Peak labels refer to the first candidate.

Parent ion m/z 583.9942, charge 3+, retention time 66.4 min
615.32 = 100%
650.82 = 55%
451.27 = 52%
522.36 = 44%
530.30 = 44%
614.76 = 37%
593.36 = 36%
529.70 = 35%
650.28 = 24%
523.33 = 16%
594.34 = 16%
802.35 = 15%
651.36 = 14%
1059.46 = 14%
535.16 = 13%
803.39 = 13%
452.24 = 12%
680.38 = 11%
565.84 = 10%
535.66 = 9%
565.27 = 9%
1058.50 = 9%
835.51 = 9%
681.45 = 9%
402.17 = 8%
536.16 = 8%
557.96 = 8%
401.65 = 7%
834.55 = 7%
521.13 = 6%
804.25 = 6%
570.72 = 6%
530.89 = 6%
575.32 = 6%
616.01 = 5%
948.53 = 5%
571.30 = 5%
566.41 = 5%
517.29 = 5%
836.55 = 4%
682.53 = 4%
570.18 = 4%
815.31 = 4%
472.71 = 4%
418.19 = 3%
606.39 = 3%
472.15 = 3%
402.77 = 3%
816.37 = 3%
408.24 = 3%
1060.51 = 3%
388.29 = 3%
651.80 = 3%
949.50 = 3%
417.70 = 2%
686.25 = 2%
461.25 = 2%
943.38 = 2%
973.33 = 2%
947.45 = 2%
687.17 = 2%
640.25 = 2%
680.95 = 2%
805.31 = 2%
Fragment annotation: 451.27 y1, 452.24 y1 isotope, 522.36 y2, 523.33 y2 isotope, 529.70 b6++, 575.32 y3-H2O, 593.36 y3, 594.34 y3 isotope, 614.76 b8++, 615.32 b2, 650.82 b9++, 815.31 b4, 943.38 b5, 1058.50 b6
Likeliest peptide: [TMTpro]-YFAEQDVAAK[TMTpro]
Confidence in the match: near certain, 99%
Mods: a TMTpro tag on the N-terminus and a TMTpro tag on K10 | Monoisotopic mass: 1748.9594 Da | Explained intensity: 55% | Bond coverage: 7 of 9 | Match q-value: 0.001 | Organism: Streptomyces formicae | Order taken from the database: Y1-F2, A3-E4

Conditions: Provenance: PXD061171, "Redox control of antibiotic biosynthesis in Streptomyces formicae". Species: Streptomyces formicae. Sample details: material: whole-cell biomass; medium: SFM agar; time: 5 days growth. The protease here was trypsin. MS/MS on Orbitrap Eclipse, fragmentation by CID. Expect fragment mass errors of up to 0.5 m/z.